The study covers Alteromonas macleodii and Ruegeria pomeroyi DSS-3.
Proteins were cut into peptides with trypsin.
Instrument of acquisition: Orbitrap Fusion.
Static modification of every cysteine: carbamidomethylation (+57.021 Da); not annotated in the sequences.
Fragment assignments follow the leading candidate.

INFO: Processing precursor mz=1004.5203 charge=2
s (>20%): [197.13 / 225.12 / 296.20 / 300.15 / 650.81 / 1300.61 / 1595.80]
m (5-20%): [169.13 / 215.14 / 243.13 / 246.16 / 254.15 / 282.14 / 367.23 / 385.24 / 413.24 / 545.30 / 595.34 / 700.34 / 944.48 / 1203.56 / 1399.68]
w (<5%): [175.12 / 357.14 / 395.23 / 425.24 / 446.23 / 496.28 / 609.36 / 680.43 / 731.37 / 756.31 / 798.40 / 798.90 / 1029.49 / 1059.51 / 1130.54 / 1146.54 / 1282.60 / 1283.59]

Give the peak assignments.
169.13 → internal PV-CO
175.12 → y1
197.13 → internal PV
215.14 → a2
225.12 → b2-H2O
243.13 → b2
246.16 → y2
254.15 → internal VPG
282.14 → b3-H2O
296.20 → internal PVV
300.15 → b3
357.14 → internal PGSD
367.23 → internal GIPV
385.24 → a4
395.23 → b4-H2O
413.24 → b4
446.23 → y4
545.30 → y5
609.36 → b6
650.81 → y14++
700.34 → y15++
731.37 → y7
798.40 → y17++
798.90 → y17++ isotope
944.48 → y10
1059.51 → y11
1146.54 → y12
1203.56 → y13
1282.60 → y14-H2O
1283.59 → y14-NH3
1300.61 → y14
1399.68 → y15
1595.80 → y17

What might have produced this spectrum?
ELGIPVVPGSDGGVADVAEAR [very high, 99%]

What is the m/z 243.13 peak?
m/z 243.13 is due to b2, that is, the first 2 residues (EL), charge 1+.

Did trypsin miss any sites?
Zero.

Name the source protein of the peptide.
Biotin carboxylase (accC, Q5LUP3, Ruegeria pomeroyi), residues 125 to 145.

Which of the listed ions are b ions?
b2, b3, b4 and b6.